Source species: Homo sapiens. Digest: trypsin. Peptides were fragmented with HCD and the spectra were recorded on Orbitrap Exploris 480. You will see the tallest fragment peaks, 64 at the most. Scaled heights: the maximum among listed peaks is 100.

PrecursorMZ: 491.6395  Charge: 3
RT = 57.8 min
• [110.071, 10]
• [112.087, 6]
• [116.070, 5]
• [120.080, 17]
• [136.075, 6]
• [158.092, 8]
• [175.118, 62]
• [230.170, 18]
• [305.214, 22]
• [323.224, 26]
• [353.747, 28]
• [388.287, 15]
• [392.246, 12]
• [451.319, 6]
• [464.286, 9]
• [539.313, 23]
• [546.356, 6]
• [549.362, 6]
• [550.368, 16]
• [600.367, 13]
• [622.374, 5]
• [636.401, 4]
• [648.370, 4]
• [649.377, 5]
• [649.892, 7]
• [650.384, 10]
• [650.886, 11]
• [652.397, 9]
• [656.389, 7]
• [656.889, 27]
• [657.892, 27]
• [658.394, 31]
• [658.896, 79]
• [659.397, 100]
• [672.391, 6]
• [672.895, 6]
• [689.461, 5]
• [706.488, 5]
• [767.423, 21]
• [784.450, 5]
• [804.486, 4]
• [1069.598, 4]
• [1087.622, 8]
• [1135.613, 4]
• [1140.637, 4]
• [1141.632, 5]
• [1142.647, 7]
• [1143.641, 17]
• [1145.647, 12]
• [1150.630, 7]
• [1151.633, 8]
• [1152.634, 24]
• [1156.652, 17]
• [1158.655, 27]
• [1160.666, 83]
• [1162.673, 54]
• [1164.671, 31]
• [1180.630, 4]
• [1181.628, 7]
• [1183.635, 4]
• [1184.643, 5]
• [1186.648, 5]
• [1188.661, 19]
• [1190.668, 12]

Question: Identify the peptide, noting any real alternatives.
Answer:
- [TMTpro]-SFIDK[TMTpro]VR	confident

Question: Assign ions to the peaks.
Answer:
immonium R-NH3	112.087
immonium F	120.080
y1-NH3	158.092
y1	175.118
tag ion	305.214
y3^2	353.747
b1	392.246
b2	539.313
b5^2	600.367
b3	652.397
y3-NH3	689.461
y3	706.488
b4	767.423
y4-NH3	804.486

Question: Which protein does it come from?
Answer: Keratin, type II cytoskeletal 73 (KRT73, Q86Y46), residues 145 to 151; it is shared, with other genes numbering 18.

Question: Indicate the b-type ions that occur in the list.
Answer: b1, b2, b3, b4 and b5.

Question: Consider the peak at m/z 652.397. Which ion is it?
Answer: m/z 652.397, ion b3, the first 3 residues (SFI), charge 1+.